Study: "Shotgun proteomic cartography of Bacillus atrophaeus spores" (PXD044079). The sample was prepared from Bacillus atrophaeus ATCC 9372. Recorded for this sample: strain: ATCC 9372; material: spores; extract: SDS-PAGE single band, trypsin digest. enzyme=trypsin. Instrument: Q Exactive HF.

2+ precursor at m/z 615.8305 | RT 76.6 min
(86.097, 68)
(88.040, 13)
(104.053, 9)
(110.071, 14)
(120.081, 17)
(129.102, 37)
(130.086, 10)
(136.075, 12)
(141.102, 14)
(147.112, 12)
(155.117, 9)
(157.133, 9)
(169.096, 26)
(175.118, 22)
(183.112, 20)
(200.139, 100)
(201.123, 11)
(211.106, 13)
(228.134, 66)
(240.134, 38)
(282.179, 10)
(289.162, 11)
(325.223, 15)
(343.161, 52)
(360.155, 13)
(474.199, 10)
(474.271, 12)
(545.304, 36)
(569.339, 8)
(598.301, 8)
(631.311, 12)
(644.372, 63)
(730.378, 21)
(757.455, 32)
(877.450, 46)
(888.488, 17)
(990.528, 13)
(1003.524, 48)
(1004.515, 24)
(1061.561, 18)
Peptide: NLDMIVANNVK
Confidence: very strong, 99%
Other contenders: -
Chemical formula: C52H91N15O17S
Explained intensity: 60%
From protein: Coenzyme A biosynthesis bifunctional protein CoaBC (coaBC, A0ABN3Z8F5)
Protein positions: 344-354
Protein's organism: Bacillus atrophaeus
Order not shown by the fragments: N1-L2, N8-V10
Peak labels: [(86.097, "Imm-L/I"), (88.040, "Imm-D"), (104.053, "Imm-M"), (129.102, "y1-H2O"), (130.086, "y1-NH3"), (147.112, "y1"), (200.139, "a2"), (211.106, "b2-NH3"), (228.134, "b2"), (343.161, "b3"), (474.199, "b4"), (474.271, "y4"), (545.304, "y5"), (644.372, "y6"), (757.455, "y7"), (888.488, "y8"), (1003.524, "y9")]